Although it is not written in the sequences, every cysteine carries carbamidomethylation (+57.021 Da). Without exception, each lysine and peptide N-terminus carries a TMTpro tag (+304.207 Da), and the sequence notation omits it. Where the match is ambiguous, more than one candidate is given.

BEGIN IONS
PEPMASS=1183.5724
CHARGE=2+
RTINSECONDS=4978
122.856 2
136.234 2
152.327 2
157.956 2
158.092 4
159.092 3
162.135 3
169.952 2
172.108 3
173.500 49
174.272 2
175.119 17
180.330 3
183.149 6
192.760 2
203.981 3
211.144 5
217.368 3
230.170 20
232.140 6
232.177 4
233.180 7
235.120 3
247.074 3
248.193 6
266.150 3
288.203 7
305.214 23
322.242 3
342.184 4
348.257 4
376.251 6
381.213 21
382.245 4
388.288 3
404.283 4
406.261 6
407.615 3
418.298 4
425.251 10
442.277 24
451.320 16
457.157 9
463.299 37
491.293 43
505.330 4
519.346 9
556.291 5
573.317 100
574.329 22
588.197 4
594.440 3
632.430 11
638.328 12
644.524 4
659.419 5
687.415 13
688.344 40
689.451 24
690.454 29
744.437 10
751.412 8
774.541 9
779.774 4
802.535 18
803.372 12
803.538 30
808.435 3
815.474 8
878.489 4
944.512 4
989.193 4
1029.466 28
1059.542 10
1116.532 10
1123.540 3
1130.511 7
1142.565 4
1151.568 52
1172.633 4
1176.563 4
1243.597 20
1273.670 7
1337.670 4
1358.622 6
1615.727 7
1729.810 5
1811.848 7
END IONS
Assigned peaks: 175.119 (y(1)) | 232.140 (y(2)) | 442.277 (y(4)) | 573.317 (y(5)) | 688.344 (y(6)) | 803.372 (y(7)) | 1029.466 (y(9)) | 1130.511 (y(10)) | 1243.597 (y(11)) | 1358.622 (y(12)) | 1615.727 (y(15)) | 491.293 (b(1)) | 638.328 (b(2)) | 751.412 (b(3)) | 808.435 (b(4)) | 1123.540 (b(7)) | 1337.670 (b(9)) | 158.092 (y(1)-NH3) | 425.251 (y(4)-NH3) | 556.291 (y(5)-NH3) | 1811.848 (y(17)-CH4SO) | 574.329 (b(2)-CH4SO) | 687.415 (b(3)-CH4SO) | 744.437 (b(4)-CH4SO) | 815.474 (b(5)-CH4SO) | 944.512 (b(6)-CH4SO) | 1059.542 (b(7)-CH4SO) | 1172.633 (b(8)-CH4SO) | 1273.670 (b(9)-CH4SO) | 463.299 (a(1)) | 1151.568 (precursor-CH4SO++) | 183.149 (internal PI-CO) | 211.144 (internal PI) | 247.074 (internal DM) | 342.184 (internal MPI) | 457.157 (internal PEDD) | 588.197 (internal PEDDM) | 159.092 (immonium W) | 305.214 (intact tag)
Matches:
1. WM(ox)LGAEDLTPEDDMPIGR | 99%
Formula: C96[13C]7H161N23[15N]2O34S2
Error: +2.0 ppm
Cleavages seen: 14 of 17
Order not shown by the fragments: A5-E6, P10-E11, P15-I16

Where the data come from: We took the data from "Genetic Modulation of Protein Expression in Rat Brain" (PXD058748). Sample from Rattus norvegicus. Conditions of this sample: material: whole brain. Protein cleavage by trypsin. Acquisition details: instrument Orbitrap Fusion, fragmentation HCD.